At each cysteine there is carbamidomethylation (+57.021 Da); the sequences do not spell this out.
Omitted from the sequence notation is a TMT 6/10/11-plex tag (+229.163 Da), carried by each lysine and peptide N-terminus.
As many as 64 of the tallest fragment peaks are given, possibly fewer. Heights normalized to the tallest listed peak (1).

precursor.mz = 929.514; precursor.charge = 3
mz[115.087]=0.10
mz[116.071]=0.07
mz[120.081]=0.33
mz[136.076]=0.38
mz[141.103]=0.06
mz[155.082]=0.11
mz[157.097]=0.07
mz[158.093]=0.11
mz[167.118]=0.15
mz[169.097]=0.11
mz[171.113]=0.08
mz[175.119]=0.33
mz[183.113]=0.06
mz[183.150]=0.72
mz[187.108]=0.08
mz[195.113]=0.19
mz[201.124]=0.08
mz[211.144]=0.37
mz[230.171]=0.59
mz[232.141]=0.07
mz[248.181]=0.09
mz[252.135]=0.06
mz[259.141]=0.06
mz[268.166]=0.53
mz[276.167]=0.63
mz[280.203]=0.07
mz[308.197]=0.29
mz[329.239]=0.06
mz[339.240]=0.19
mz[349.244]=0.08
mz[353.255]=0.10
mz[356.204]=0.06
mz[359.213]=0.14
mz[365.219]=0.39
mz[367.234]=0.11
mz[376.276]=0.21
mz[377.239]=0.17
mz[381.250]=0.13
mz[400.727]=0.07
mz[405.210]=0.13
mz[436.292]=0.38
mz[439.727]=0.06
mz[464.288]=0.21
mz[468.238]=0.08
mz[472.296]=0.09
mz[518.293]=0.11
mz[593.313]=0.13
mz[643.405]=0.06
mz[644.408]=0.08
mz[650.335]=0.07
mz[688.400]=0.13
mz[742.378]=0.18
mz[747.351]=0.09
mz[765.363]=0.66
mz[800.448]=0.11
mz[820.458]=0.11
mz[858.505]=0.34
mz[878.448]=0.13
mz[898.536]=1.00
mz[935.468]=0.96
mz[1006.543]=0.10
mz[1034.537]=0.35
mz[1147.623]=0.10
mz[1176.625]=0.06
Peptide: FSEGDIGVLPPLGVYDPLGLIETR, 65% or FSEGDLGVLPPLGVYDPLGLIETR, 30%
Ions assigned for the leading candidate:
mz[115.087]=0.10 (none)
mz[116.071]=0.07 (none)
mz[120.081]=0.33 (imm(F))
mz[136.076]=0.38 (imm(Y))
mz[141.103]=0.06 (none)
mz[155.082]=0.11 (none)
mz[157.097]=0.07 (internal-GV)
mz[158.093]=0.11 (y1-NH3)
mz[167.118]=0.15 (internal-PP-CO)
mz[169.097]=0.11 (none)
mz[171.113]=0.08 (internal-IG)
mz[175.119]=0.33 (y1)
mz[183.113]=0.06 (none)
mz[183.150]=0.72 (internal-LP-CO)
mz[187.108]=0.08 (none)
mz[195.113]=0.19 (internal-PP)
mz[201.124]=0.08 (none)
mz[211.144]=0.37 (internal-LP)
mz[230.171]=0.59 (whole tag)
mz[232.141]=0.07 (none)
mz[248.181]=0.09 (none)
mz[252.135]=0.06 (none)
mz[259.141]=0.06 (y2-NH3)
mz[268.166]=0.53 (internal-PLG)
mz[276.167]=0.63 (y2)
mz[280.203]=0.07 (none)
mz[308.197]=0.29 (internal-LPP)
mz[329.239]=0.06 (none)
mz[339.240]=0.19 (none)
mz[349.244]=0.08 (a1)
mz[353.255]=0.10 (none)
mz[356.204]=0.06 (none)
mz[359.213]=0.14 (none)
mz[365.219]=0.39 (internal-PPLG)
mz[367.234]=0.11 (internal-GVLP)
mz[376.276]=0.21 (none)
mz[377.239]=0.17 (b1)
mz[381.250]=0.13 (internal-PLGL)
mz[400.727]=0.07 (none)
mz[405.210]=0.13 (y3)
mz[436.292]=0.38 (none)
mz[439.727]=0.06 (none)
mz[464.288]=0.21 (internal-PPLGV)
mz[468.238]=0.08 (none)
mz[472.296]=0.09 (none)
mz[518.293]=0.11 (y4)
mz[593.313]=0.13 (b3)
mz[643.405]=0.06 (none)
mz[644.408]=0.08 (none)
mz[650.335]=0.07 (b4)
mz[688.400]=0.13 (y6)
mz[742.378]=0.18 (none)
mz[747.351]=0.09 (b5-H2O)
mz[765.363]=0.66 (b5)
mz[800.448]=0.11 (none)
mz[820.458]=0.11 (y15++)
mz[858.505]=0.34 (none)
mz[878.448]=0.13 (b6)
mz[898.536]=1.00 (y8)
mz[935.468]=0.96 (b7)
mz[1006.543]=0.10 (a8)
mz[1034.537]=0.35 (b8)
mz[1147.623]=0.10 (b9)
mz[1176.625]=0.06 (y10)

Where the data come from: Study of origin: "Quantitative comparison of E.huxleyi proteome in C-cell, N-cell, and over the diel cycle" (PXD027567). The sample was taken from Emiliania huxleyi. Cells sonicated in SDS buffer, FASP/on-filter tryptic digest, TMT labelling, C18 desalting; nanoLC (EASY-nLC 1000, C18, 4 h gradient) on Q Exactive HF. Protein cleavage by trypsin. How were the spectra acquired? On Q Exactive HF, using HCD.